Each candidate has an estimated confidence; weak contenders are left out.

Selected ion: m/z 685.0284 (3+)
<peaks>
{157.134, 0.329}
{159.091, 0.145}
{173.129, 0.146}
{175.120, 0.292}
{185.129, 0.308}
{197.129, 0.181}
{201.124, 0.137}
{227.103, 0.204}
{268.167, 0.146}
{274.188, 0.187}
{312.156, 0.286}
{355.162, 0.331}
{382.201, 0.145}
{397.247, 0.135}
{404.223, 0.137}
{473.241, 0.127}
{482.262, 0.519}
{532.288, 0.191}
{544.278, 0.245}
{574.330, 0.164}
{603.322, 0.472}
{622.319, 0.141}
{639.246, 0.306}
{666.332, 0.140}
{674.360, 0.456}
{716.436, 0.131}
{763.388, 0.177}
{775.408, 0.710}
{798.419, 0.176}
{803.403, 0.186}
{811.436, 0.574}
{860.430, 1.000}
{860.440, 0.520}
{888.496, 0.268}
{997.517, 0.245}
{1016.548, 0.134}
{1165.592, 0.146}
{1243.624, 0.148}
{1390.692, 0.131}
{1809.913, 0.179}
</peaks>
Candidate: APVFEPGLPEQLTAAQATGR, 99%
Theoretical neutral mass: 2052.0640 Da
Mass error: -0.3 ppm
Intensity explained: 41%
Cleavages seen: 11 of 19
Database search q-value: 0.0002
Taxon: Streptomyces rimosus
Measured neutral mass: 2052.063 Da
Order not shown by the fragments: A1-V3, F4-E5, P6-L8, P9-E10, A17-G19
Identified fragments: [(175.12, "y1"), (268.17, "b3"), (355.16, "int. PEQ"), (404.22, "y4"), (473.24, "int. PVFE"), (532.29, "y5"), (544.28, "b5"), (603.32, "y6"), (622.32, "int. PGLPEQ"), (674.36, "y7"), (775.41, "y8"), (811.44, "b8"), (888.50, "y9"), (1016.55, "y10"), (1165.59, "b11")]

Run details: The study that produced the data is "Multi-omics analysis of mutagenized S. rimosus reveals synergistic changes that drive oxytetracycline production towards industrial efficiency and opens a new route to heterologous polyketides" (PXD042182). The sample analysed here came from Streptomyces rimosus subsp. rimosus. The sample: material: cells. Digestion of the proteins employed trypsin. Recorded on Q Exactive HF. Charge deconvolution was applied to those fragments whose charge was readable.